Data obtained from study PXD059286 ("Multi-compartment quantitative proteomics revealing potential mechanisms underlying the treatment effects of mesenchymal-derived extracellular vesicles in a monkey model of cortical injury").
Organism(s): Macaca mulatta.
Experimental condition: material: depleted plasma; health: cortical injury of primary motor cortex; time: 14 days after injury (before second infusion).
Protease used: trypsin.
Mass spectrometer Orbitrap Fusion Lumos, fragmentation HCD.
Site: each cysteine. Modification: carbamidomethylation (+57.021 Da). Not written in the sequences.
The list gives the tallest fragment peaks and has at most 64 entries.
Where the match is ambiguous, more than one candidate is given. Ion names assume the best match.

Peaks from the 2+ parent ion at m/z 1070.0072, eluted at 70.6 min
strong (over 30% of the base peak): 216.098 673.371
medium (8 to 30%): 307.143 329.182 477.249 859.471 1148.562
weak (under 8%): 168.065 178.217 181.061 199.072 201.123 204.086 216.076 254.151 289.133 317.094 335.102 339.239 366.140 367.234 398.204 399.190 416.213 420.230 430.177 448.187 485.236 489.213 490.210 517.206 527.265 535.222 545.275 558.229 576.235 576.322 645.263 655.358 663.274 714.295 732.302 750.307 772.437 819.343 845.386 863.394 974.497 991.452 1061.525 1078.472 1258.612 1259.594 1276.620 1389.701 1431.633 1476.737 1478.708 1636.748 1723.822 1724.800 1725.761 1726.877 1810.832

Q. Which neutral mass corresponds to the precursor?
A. Mass (neutral) 2138.000 Da, computed as (m/z − 1.00728) × 2.

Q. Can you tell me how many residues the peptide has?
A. The peptide is 20 residues long.

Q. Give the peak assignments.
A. 307.14 y2 +CK | 420.23 y3 +L | 477.25 y4 +G | 576.32 y5 +V | 673.37 y6 +P | 772.44 y7 +V | 859.47 y8 +S | 974.50 y9 +D | 1061.53 y10 +S | 1148.56 y11 +S | 1276.62 y12 +Q | 1389.70 y13 +L | 1476.74 y14 +S | 1810.83 y17 +SSC | 216.10 b2 +SQ | 329.18 b3 +I | 416.21 b4 +S | 663.27 b6 +SC | 750.31 b7 +S | 863.39 b8 +L | 991.45 b9 +Q | 289.13 y2-H2O | 1258.61 y12-H2O | 1259.59 y12-NH3 | 199.07 b2-NH3 | 398.20 b4-H2O | 399.19 b4-NH3 | 485.24 b5-H2O | 645.26 b6-H2O | 732.30 b7-H2O | 845.39 b8-H2O | 201.12 internal IS | 254.15 internal PVG | 317.09 internal SSC-H2O | 335.10 internal SSC | 367.23 internal PVGL | 448.19 internal ISSC | 489.21 internal CSLQ | 527.27 internal PVGLC

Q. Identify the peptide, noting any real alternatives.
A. SQISSCSLQSSDSVPVGLCK [secure]

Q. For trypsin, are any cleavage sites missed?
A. Count: 0.

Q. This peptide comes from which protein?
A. Fetuin B (FETUB, F6ZZW1), residues 219 to 238; the same sequence is also encoded elsewhere (other genes: 1).